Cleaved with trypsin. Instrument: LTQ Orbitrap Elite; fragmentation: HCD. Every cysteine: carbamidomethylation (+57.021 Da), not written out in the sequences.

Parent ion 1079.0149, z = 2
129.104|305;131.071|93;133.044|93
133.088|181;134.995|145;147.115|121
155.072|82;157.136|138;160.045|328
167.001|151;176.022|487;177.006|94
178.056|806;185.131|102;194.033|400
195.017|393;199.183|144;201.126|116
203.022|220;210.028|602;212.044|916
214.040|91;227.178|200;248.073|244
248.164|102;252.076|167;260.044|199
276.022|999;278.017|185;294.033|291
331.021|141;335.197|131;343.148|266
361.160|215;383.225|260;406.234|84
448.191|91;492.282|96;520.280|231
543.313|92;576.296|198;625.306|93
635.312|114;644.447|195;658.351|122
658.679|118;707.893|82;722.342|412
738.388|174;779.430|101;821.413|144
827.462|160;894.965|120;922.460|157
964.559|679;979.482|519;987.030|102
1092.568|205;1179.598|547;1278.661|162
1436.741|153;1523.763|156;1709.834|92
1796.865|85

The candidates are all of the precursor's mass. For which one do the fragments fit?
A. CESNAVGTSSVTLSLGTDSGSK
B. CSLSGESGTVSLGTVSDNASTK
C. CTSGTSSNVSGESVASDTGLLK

Candidate B. How many b and y ions match? 1 for A, 20 for B and 1 for C.

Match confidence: 0.90
Assignments: 147.115 (y1), 248.164 (y2), 335.197 (y3), 406.234 (y4), 520.280 (y5), 635.312 (y6), 722.342 (y7), 821.413 (y8), 922.460 (y9), 979.482 (y10), 1092.568 (y11), 1179.598 (y12), 1278.661 (y13), 1436.741 (y15), 1523.763 (y16), 1709.834 (y18), 1796.865 (y19), 248.073 (b2), 361.160 (b3), 448.191 (b4), 129.104 (y1-18), 343.148 (b3-18), 133.044 (a1)